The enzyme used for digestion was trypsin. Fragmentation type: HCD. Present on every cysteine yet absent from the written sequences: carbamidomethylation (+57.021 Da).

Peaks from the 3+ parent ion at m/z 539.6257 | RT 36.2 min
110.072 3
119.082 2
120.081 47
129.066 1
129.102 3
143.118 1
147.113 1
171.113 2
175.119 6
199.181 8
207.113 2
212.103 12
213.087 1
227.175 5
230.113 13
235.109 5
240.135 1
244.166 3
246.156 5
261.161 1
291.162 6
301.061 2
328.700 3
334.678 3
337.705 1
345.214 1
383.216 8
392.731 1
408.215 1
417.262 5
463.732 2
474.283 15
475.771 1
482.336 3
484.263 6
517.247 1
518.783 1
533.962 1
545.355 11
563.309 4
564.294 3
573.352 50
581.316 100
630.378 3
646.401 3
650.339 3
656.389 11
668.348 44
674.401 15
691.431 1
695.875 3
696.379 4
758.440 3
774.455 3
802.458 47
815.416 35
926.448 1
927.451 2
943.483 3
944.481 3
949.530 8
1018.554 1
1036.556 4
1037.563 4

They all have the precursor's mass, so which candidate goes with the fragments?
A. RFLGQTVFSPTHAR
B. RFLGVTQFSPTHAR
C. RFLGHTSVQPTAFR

B fits best. The number of matched b and y ions is 16 for A, 20 for B and 3 for C.

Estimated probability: 0.99
Explained peaks: 110.072 -> imm(H); 120.081 -> imm(F); 143.118 -> LG-CO internal; 171.113 -> LG internal; 175.119 -> y1; 207.113 -> FS-CO internal; 212.103 -> TQ-H2O internal; 230.113 -> TQ internal; 235.109 -> FS internal; 246.156 -> y2; 261.161 -> FL internal; 291.162 -> y5 2+; 328.700 -> b6-H2O 2+; 334.678 -> y6 2+; 337.705 -> b6 2+; 383.216 -> y3; 392.731 -> b7-H2O 2+; 408.215 -> y7 2+; 417.262 -> b3; 463.732 -> y8-NH3 2+; 474.283 -> b4; 484.263 -> y4; 518.783 -> b9 2+; 545.355 -> a5; 563.309 -> y5-H2O; 564.294 -> y5-NH3; 573.352 -> b5; 581.316 -> y5; 646.401 -> a6; 650.339 -> y6-H2O; 656.389 -> b6-H2O; 668.348 -> y6; 674.401 -> b6; 802.458 -> b7; 815.416 -> y7; 926.448 -> y8-NH3; 927.451 -> y8-NH3 isotope; 943.483 -> y8; 944.481 -> y8 isotope; 949.530 -> b8; 1018.554 -> b9-H2O; 1036.556 -> b9; 1037.563 -> b9 isotope